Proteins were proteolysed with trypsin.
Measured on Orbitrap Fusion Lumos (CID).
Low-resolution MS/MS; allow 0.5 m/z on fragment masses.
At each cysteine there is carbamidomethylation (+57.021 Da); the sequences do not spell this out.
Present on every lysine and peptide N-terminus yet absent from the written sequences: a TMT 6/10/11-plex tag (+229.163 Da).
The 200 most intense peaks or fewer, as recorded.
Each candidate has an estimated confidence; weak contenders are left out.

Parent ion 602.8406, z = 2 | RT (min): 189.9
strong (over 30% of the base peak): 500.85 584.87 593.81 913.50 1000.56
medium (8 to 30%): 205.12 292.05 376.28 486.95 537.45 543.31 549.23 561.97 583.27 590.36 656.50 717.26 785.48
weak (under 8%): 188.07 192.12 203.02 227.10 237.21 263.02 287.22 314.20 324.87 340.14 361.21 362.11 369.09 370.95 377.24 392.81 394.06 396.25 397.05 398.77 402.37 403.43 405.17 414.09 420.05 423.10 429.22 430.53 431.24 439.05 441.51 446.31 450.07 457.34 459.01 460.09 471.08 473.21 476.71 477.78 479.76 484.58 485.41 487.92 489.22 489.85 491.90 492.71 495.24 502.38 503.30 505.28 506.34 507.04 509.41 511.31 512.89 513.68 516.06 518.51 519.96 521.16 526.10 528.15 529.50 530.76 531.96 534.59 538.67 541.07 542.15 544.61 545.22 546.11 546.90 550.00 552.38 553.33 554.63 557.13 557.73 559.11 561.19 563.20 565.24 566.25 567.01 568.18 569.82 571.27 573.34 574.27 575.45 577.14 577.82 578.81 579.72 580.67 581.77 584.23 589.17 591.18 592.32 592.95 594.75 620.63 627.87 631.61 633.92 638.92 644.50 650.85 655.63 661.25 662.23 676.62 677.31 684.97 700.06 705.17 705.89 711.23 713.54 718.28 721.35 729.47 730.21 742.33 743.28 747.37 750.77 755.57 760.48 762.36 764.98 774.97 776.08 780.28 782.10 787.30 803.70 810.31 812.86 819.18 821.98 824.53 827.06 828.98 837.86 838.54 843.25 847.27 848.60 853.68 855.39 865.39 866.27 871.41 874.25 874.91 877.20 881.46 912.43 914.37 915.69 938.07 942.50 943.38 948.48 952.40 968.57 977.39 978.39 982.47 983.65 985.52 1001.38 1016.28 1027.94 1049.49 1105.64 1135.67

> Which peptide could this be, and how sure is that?
TVIIEQSW
Confidence: almost certain
Other possibilities: n/a

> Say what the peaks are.
205.12 [y1], 292.05 [y2], 549.23 [y4], 543.31 [b3], 656.50 [b4], 785.48 [b5], 913.50 [b6], 1000.56 [b7], 593.81 [precursor-H2O++], 914.37 [b6 isotope], 1001.38 [b7 isotope]

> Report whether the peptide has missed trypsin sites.
Count: 0.